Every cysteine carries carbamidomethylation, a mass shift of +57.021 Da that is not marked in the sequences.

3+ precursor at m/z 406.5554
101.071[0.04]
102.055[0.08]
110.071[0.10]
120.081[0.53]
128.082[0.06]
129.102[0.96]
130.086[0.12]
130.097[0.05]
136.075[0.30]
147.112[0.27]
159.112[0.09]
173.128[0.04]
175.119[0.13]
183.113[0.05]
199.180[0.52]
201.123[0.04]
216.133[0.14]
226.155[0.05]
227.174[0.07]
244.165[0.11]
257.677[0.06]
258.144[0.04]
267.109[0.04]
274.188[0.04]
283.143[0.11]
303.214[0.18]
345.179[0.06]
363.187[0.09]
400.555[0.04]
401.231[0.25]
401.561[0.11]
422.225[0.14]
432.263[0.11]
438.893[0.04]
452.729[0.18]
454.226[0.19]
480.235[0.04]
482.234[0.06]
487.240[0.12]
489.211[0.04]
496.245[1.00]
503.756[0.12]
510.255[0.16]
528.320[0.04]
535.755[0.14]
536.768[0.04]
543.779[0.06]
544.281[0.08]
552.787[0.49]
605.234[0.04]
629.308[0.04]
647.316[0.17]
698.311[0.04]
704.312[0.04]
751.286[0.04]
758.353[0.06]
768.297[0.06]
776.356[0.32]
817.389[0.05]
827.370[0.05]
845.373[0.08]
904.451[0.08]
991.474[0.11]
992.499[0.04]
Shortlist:
1. IISKEHFSEK, 99%
Theoretical neutral mass: 1216.6452 Da | Precursor mass error: -0.7 ppm | Intensity explained: 67% | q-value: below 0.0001 | Observed mass: 1216.644 Da
Ion assignments: 147.112 -> y1; 363.187 -> y3; 510.255 -> y4; 647.316 -> y5; 776.356 -> y6; 904.451 -> y7; 452.729 -> y7^2; 991.474 -> y8; 496.245 -> y8^2; 552.787 -> y9^2; 227.174 -> b2; 129.102 -> y1-H2O; 130.086 -> y1-NH3; 258.144 -> y2-H2O; 345.179 -> y3-H2O; 629.308 -> y5-H2O; 487.240 -> y8-H2O^2; 543.779 -> y9-H2O^2; 199.180 -> a2; 400.555 -> prec-H2O^3; 173.128 -> IS-CO internal; 183.113 -> IS-H2O internal; 201.123 -> IS internal; 216.133 -> SK internal; 267.109 -> EH internal; 482.234 -> SKEH internal; 102.055 -> Imm-E; 110.071 -> Imm-H; 120.081 -> Imm-F; 544.281 -> y9-H2O^2 iso1

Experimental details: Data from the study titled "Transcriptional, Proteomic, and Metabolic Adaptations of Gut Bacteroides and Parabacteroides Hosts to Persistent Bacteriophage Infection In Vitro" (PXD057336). Enzyme: trypsin. Instrument = Orbitrap Exploris 480; fragmentation = HCD.